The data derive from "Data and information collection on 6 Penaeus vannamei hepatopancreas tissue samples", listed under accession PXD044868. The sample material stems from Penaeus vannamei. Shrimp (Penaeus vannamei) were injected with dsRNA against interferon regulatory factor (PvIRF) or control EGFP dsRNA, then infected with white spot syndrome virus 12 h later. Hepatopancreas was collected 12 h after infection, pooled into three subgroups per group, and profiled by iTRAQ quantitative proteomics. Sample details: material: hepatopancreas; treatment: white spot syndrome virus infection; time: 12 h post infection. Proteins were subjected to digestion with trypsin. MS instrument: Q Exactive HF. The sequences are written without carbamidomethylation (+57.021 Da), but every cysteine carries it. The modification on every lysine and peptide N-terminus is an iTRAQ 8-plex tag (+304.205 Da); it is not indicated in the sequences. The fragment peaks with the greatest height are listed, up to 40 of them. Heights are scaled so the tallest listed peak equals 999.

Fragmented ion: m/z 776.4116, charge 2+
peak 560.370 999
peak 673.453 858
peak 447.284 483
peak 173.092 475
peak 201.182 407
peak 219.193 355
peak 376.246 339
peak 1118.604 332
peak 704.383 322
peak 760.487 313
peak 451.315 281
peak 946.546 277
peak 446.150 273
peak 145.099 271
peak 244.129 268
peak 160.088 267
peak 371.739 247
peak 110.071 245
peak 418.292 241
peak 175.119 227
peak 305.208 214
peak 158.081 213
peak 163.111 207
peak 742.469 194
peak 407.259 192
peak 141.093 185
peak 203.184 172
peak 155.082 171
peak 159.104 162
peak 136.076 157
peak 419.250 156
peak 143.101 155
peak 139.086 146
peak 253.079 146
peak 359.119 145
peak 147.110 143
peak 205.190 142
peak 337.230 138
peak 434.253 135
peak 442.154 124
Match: AAIISADGDATAAT - 0.99
Calculated monoisotopic mass: 1550.8095 Da
Precursor mass error: -0.5 ppm
Share of listed intensity explained: 43%
Bonds covered: 7 of 13
Specificity: one end was not made by the enzyme
Order taken from the database: A6-D7, G8-D9, A10-T14
Assigned peaks:
ion	m/z
b1	376.246
b2	447.284
b3	560.370
b4	673.453
b5	760.487
b7	946.546
b9	1118.604
y2-H2O	173.092
y3-H2O	244.129
b5-H2O	742.469
int(ADGD)	359.119